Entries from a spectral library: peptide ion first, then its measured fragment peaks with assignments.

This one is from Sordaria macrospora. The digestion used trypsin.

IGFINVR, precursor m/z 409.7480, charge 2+
70.066 <1.7%>
72.081 <3.1%> [imm(V)]
86.097 <100.0%> [imm(L/I)]
120.081 <24.8%> [imm(F)]
132.102 <1.4%>
137.131 <4.8%>
143.118 <5.7%> [a2]
171.113 <11.2%> [b2]
175.118 <5.0%> [y1]
177.103 <2.2%>
185.165 <1.9%>
197.036 <1.9%>
233.164 <5.1%> [int(FI-CO)]
257.159 <1.4%> [y2-NH3]
261.158 <1.8%> [int(FI)]
274.187 <1.5%> [y2]
318.183 <2.8%> [b3]
371.204 <2.7%> [y3-NH3]
388.228 <14.8%> [y3]
501.313 <14.3%> [y4]
648.385 <10.7%> [y5]
705.406 <32.3%> [y6]
Reliability: very strong

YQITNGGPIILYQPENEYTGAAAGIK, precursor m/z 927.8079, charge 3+
227.102 <4.3%> [int(PE)]
249.160 <5.0%> [int(LY-CO)]
275.102 <2.8%> [b2-NH3]
277.153 <3.6%> [int(LY)]
292.129 <20.1%> [b2]
317.218 <2.8%> [y3]
341.145 <2.7%> [int(PEN)]
388.255 <3.2%> [y4]
405.214 <5.1%> [b3]
459.300 <3.3%>
470.186 <4.5%> [int(PENE)]
587.352 <10.3%> [y7]
636.341 <2.7%>
674.386 <3.1%>
688.400 <10.7%> [y8]
717.317 <3.9%> [b7-NH3]
734.346 <5.1%> [b7]
802.436 <3.4%>
831.395 <4.1%> [b8]
851.463 <13.8%> [y9]
873.478 <6.9%>
944.482 <17.3%> [b9]
980.511 <5.7%> [y10]
1040.551 <9.9%> [b10-NH3]
1057.567 <19.1%> [b10]
1073.591 <4.1%>
1094.550 <13.3%> [y11]
1153.637 <3.0%> [b11-NH3]
1170.652 <5.6%> [b11]
1220.633 <3.7%>
1223.589 <5.1%> [y12]
1285.655 <2.9%>
1303.618 <9.2%> [y13-NH3]
1320.646 <100.0%> [y13]
1349.675 <4.7%>
1430.695 <7.9%> [y14-H2O]
1431.680 <9.9%> [y14-NH3]
1448.710 <3.2%> [y14]
1611.777 <3.6%> [y15]
1612.749 <4.8%>
Reliability: very strong